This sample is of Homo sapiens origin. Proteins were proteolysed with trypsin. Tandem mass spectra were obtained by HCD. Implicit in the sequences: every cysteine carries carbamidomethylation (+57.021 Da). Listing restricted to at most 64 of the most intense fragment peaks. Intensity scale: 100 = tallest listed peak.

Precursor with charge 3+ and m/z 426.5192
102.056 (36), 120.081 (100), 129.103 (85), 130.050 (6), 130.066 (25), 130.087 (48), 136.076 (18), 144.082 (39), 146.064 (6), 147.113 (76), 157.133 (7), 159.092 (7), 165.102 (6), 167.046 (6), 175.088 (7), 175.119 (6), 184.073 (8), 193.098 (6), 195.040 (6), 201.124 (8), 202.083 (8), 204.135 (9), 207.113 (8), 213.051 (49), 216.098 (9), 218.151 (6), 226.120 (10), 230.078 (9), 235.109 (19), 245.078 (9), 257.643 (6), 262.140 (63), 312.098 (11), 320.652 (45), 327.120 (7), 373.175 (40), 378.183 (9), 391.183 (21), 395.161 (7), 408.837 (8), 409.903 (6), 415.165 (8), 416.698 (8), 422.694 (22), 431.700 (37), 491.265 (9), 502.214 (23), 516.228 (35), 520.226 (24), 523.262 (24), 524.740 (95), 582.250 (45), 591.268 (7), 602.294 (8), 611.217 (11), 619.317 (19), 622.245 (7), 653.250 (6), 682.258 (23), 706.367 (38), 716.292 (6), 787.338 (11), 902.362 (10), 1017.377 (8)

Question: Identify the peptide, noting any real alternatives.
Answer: NDWRDAEEN[+0.9840]K - 99%

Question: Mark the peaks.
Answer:
102.056	immonium E
129.103	y1-H2O
130.087	y1-NH3
147.113	y1
159.092	immonium W
202.083	a2
213.051	b2-NH3
230.078	b2
245.078	EN[+0.9840] internal
262.140	y2
373.175	y3-H2O
391.183	y3
422.694	y7-H2O++
431.700	y7++
502.214	y4-H2O
516.228	y8-NH3++
520.226	y4
524.740	y8++
582.250	y9++
591.268	y5

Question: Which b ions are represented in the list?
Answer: b2.

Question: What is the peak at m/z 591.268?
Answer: At m/z 591.268: y5, corresponding to the last 5 residues (AEENK), charge 1+.

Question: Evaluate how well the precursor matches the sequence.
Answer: Calc. m/z 426.5179, error +2.9 ppm.

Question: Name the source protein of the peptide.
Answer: Caldesmon (CALD1, Q05682), residues 175 to 184.